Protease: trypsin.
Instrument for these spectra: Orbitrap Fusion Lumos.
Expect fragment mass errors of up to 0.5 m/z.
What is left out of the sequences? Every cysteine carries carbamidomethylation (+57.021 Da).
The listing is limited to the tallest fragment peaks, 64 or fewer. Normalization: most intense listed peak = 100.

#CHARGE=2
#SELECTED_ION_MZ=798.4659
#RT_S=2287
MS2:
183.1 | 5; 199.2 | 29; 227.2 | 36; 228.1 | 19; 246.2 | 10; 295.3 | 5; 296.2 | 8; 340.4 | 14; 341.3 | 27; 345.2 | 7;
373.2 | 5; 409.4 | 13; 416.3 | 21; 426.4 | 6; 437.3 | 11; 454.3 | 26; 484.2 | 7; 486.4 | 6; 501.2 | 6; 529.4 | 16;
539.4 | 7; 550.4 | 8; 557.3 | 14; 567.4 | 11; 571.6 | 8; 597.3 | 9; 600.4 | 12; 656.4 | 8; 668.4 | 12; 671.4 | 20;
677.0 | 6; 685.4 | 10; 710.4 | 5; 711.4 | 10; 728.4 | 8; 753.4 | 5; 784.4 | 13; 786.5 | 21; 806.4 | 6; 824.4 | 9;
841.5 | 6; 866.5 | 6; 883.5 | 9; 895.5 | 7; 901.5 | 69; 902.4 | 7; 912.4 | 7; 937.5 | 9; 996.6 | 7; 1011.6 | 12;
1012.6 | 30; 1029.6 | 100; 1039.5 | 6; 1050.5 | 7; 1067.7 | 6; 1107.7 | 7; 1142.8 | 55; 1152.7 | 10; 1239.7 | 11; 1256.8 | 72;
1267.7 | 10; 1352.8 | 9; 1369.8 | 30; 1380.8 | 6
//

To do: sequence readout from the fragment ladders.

From precursor m/z 798.4659 and charge 2+, the neutral mass comes to 1594.917 Da.

For the y series, read from the C-terminus and start from water plus a proton (19.018):
y2 246.2: +227.2 = a gap (could be A + R, or K/Q + V, or L/I + N, in either order)
y3 345.2: +99.0 = V
y4 416.3: +71.1 = A
y5 529.4: +113.1 = L/I
y6 600.4: +71.0 = A
y7 671.4: +71.0 = A
y8 786.5: +115.1 = D
y9 901.5: +115.0 = D
y10 1029.6: +128.1 = K/Q
y11 1142.8: +113.2 = L/I
y12 1256.8: +114.0 = N
y13 1369.8: +113.0 = L/I
How far from the last y ion to MH+? 226.1 = a gap (could be E + P, or L/I + L/I, in either order)

b fragments, read from the N-terminus, starting with one proton (1.007):
b2 227.2: +226.2 = a gap (could be E + P, or L/I + L/I, in either order)
b3 340.4: +113.2 = L/I
b4 454.3: +113.9 = N
b5 567.4: +113.1 = L/I
b ion 996.6: +429.2 = a gap that this step does not resolve
b ion 1067.7: +71.1 = A

That gives {226.2}LNL(K/Q)DDAALAV{227.2}; these steps do not settle the rest. Leu and Ile weigh the same, so both are written L.

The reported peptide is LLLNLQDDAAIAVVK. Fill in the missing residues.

The gap of 226.2 is LL, calculated 226.168.
The gap of 227.2 is VK, calculated 227.163.
The whole peptide comes to 1594.929 Da, against 1594.917 measured.

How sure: fairly confident, 90%
Marked peaks: y2 at 246.2 | y3 at 345.2 | y4 at 416.3 | y5 at 529.4 | y6 at 600.4 | y7 at 671.4 | y8 at 786.5 | y9 at 901.5 | y10 at 1029.6 | y11 at 1142.8 | y12 at 1256.8 | y13 at 1369.8 | y13^2+ at 685.4 | b2 at 227.2 | b3 at 340.4 | b4 at 454.3 | b5 at 567.4 | b9 at 996.6 | b10 at 1067.7 | y9-H2O at 883.5 | y10-H2O at 1011.6 | y10-NH3 at 1012.6 | y12-NH3 at 1239.7 | y13-NH3 at 1352.8 | b4-NH3 at 437.3 | b5-NH3 at 550.4 | b10-NH3 at 1050.5 | a2 at 199.2 | a4 at 426.4 | a5 at 539.4 | a11 at 1152.7 | y9 iso1 at 902.4